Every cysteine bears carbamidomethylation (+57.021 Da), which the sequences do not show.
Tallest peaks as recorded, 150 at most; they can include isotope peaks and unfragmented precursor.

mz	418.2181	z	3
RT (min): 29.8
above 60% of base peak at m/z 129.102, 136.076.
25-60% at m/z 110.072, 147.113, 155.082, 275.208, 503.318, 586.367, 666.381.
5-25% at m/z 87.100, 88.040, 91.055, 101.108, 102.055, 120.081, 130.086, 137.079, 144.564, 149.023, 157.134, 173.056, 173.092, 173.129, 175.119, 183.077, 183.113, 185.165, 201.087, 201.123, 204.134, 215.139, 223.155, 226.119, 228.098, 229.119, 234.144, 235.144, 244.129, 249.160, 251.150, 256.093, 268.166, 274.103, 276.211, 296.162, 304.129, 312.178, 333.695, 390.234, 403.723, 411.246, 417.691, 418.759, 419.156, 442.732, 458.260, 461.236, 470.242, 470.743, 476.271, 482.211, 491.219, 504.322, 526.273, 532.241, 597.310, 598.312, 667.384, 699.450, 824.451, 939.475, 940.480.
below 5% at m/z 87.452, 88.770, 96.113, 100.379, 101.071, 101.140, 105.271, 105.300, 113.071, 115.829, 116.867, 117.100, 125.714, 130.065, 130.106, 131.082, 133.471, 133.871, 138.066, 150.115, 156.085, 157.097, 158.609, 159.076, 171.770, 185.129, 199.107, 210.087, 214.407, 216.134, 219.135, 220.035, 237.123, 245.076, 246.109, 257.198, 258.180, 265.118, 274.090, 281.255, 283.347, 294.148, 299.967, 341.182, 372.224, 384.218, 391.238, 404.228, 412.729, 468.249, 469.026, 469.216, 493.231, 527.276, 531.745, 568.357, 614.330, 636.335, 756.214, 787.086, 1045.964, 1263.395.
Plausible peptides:
- EAIDGTYIDKK, probability 99%
Modified residues: none; Molecular formula: C55H89N13O20; Theoretical neutral mass: 1251.6347 Da; Precursor mass error: -1.8 ppm; Share of listed intensity explained: 45%; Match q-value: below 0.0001; Observed mass: 1251.632 Da; Residues whose order the peaks leave open: E1-A2
What each peak is: 88.040 (immonium D), 101.108 (immonium K), 102.055 (a1), 129.102 (y1-H2O), 130.086 (y1-NH3), 130.106 (y1-H2O 13C), 136.076 (immonium Y), 137.079 (immonium Y 13C), 147.113 (y1), 173.092 (a2), 183.077 (b2-H2O), 201.087 (b2), 256.093 (int DGT-H2O), 257.198 (y2-H2O), 258.180 (y2-NH3), 274.103 (int DGT), 275.208 (y2), 276.211 (y2 13C), 296.162 (b3-H2O), 333.695 (y5++), 372.224 (y3-H2O), 384.218 (y6++), 390.234 (y3), 391.238 (y3 13C), 403.723 (y7-H2O++), 404.228 (y7-H2O++ 13C), 412.729 (y7++), 461.236 (y8-H2O++), 470.242 (y8++), 470.743 (y8++ 13C), 493.231 (int TYID), 503.318 (y4), 504.322 (y4 13C), 666.381 (y5), 667.384 (y5 13C), 824.451 (y7), 939.475 (y8), 940.480 (y8 13C)

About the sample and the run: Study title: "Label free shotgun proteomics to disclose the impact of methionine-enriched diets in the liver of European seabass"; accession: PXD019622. This sample is of Dicentrarchus labrax origin. The sample: material: liver; time: 85 days of feeding. The protease used was trypsin. Data were collected on Q Exactive.